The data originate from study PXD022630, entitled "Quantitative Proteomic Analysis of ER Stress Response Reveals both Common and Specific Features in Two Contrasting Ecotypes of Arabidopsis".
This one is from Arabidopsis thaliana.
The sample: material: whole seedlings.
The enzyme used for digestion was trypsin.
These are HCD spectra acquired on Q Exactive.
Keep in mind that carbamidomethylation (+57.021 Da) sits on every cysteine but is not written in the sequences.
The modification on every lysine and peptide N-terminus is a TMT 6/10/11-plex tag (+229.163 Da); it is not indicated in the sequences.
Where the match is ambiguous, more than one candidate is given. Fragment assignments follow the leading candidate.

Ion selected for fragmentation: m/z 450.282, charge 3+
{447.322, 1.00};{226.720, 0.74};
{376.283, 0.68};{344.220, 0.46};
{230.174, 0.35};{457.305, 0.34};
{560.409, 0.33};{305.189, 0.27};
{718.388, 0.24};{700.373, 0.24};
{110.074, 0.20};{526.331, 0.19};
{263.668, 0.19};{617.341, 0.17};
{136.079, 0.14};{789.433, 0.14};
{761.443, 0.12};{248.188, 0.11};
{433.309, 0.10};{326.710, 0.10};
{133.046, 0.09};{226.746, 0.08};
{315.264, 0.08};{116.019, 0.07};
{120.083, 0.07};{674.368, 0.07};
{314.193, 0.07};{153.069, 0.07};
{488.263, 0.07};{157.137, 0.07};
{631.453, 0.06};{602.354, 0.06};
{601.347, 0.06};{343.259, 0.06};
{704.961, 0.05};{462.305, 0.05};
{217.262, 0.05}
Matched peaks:
ion	m/z
y1	376.283
y2	447.322
y3	560.409
y4	631.453
b1	344.220
b2	457.305
b3	617.341
b4	718.388
b5	789.433
b4-H2O	700.373
a5	761.443
immonium C(cam)	133.046
intact tag	230.174
Sequence: NLCTAIAK (prob. 0.99)
PTMs: only the fixed ones | Molecular formula: C53[13C]8H107N13[15N]2O16S | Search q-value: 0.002 | Measured neutral mass: 1347.824 Da